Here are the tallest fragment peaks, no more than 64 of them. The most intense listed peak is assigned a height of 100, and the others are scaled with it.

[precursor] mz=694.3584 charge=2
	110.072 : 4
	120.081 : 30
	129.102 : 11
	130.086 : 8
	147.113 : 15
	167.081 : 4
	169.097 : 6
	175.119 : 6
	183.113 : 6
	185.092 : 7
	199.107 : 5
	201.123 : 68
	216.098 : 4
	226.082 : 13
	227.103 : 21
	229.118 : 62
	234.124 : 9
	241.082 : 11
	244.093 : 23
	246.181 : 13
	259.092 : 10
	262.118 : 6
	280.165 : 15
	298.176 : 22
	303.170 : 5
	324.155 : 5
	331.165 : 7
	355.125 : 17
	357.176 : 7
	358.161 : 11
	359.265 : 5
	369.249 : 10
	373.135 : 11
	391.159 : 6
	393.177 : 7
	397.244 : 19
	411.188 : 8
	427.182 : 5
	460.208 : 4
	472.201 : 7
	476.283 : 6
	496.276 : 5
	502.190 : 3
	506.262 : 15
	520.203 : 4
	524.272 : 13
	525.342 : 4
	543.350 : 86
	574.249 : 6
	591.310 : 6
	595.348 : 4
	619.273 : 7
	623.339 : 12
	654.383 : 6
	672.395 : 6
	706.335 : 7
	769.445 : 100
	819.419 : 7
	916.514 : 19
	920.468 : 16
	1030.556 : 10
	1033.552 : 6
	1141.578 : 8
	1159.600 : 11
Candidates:
  VEENFPEPSIVK | 0.99
Matched intensity: 82%
Backbone bonds with an ion: 9 of 11
Assigned peaks: 769.445 y7, 543.350 y5, 201.123 a2, 229.118 b2, 120.081 imm F, 244.093 int EN, 298.176 int PSI, 227.103 int PE, 916.514 y8, 397.244 int PSIV, 355.125 int EEN-H2O, 147.113 y1, 280.165 int PSI-H2O, 226.082 int EN-H2O, 246.181 y2, 524.272 int PEPSI, 623.339 int PEPSIV, 1159.600 y10, 241.082 int EE-H2O, 373.135 int EEN, 358.161 b3, 129.102 y1-H2O, 259.092 int EE, 1030.556 y9, 234.124 int NF-CO, 411.188 int PEPS, 130.086 y1-NH3, 185.092 int PS, 619.273 b5, 472.201 b4, 391.159 int ENF, 262.118 int NF, 654.383 y6-H2O, 672.395 y6, 359.265 y3, 324.155 int PEP, 199.107 int PE-CO, 520.203 int EENF, 216.098 int EN-CO, 167.081 int PS-H2O, 525.342 y5-H2O

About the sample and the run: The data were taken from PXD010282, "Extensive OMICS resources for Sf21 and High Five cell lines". The study covers Spodoptera frugiperda and Trichoplusia ni. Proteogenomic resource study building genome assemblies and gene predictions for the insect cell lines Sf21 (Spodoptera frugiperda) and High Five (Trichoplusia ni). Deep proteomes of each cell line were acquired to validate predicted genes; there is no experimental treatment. Sample conditions: strain: Sf21; material: cells; extract: tryptic peptides, high pH reversed-phase prefractionated; method: MaxQuant Andromeda peak list, HCD FTMS. The enzyme used for digestion was trypsin. These are deconvoluted peaks, so an ion of higher charge, the precursor included, can appear at its 1+ m/z.